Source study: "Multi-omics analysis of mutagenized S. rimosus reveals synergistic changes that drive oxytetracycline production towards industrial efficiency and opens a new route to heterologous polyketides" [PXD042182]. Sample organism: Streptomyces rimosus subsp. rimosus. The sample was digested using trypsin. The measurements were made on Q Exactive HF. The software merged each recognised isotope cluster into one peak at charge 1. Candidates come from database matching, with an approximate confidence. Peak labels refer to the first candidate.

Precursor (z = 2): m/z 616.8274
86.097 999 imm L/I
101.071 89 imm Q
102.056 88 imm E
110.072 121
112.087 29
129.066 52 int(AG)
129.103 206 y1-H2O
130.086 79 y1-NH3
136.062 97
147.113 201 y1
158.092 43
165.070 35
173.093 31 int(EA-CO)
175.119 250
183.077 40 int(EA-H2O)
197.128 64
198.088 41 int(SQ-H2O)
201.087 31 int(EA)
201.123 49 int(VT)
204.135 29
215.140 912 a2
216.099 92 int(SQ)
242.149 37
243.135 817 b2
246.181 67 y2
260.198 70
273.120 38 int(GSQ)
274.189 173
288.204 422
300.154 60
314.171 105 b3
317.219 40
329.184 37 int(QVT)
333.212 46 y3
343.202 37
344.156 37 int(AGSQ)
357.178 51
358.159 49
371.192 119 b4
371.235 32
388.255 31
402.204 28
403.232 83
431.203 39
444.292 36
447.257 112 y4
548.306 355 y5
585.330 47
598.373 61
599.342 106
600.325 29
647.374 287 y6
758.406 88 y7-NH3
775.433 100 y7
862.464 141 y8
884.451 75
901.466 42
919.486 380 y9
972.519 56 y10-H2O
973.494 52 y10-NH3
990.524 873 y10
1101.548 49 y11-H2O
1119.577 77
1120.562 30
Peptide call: LEAGSQVTNSVK
Certainty: very high
Mods: none
Formula: C51H89N15O20
Share of listed intensity explained: 74%
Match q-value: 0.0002
Residues the ladder does not order: L1-E2